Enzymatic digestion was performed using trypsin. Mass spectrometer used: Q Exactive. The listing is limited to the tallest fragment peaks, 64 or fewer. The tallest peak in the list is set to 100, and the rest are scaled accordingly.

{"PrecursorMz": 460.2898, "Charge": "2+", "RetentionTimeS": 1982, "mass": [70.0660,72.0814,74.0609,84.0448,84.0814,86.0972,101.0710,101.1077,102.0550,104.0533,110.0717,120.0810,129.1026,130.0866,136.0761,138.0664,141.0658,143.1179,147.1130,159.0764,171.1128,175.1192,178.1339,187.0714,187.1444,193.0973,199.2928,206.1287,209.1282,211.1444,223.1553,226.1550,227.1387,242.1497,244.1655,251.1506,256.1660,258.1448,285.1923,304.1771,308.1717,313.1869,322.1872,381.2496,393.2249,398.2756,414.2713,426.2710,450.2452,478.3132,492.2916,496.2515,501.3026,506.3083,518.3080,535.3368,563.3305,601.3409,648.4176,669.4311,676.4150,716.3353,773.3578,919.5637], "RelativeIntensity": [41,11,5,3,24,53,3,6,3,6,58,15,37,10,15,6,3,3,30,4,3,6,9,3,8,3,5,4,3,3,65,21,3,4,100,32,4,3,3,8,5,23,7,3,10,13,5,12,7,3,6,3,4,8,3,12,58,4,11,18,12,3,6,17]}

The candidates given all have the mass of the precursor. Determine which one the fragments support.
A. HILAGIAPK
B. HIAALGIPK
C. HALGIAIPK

B; HIAALGIPK.

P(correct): 0.99
Peaks accounted for:
244.1655: y2
223.1553: a2
110.0717: H immonium
563.3305: b6
86.0972: L/I immonium
70.0660: P immonium
129.1026: y1-H2O
251.1506: b2
147.1130: y1
84.0814: K-NH3 immonium
313.1869: int. AALG
226.1550: y2-H2O
669.4311: y7
535.3368: a6
676.4150: b7
648.4176: a7
393.2249: b4
130.0866: y1-NH3
304.1771: b3-H2O
506.3083: b5
322.1872: b3
101.1077: K immonium
414.2713: y4
242.1497: int. ALG
256.1660: int. IAA
478.3132: a5
381.2496: int. LGIP
171.1128: int. LG
143.1179: int. LG-CO
211.1444: int. IP
227.1387: y2-NH3